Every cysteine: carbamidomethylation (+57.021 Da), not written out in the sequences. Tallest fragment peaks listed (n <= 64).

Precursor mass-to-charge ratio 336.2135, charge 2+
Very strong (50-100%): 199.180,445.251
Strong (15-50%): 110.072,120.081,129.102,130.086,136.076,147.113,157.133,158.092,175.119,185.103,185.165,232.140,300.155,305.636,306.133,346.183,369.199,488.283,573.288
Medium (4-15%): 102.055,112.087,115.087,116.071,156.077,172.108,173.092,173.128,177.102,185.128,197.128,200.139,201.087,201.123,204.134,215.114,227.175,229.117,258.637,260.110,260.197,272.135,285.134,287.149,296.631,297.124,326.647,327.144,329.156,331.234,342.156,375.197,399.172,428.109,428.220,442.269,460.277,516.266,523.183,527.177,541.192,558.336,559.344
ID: LIVGGGR - 0.90; alternatively LLVGGGR - 0.05
PTMs: none
Calculated mass: 670.4126 Da
Intensity explained: 36%
Backbone bonds with an ion: 5 of 6
Order not fixed by the main ion series: none
Ion assignments, taking the likeliest candidate:
112.09,immonium R-NH3
158.09,y1-NH3
175.12,y1
199.18,a2
215.11,y2-NH3
227.18,b2
232.14,y2
272.14,y3-NH3
329.16,y4-NH3
346.18,y4
428.22,y5-NH3
445.25,y5
558.34,y6

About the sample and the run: The sample under study is from Arabidopsis thaliana. The sample: genotype: FER-GFP transgenic; treatment: FER-GFP pull-down. Protein digestion was performed with trypsin. Fragmentation was carried out by HCD, with Q Exactive Plus as the instrument.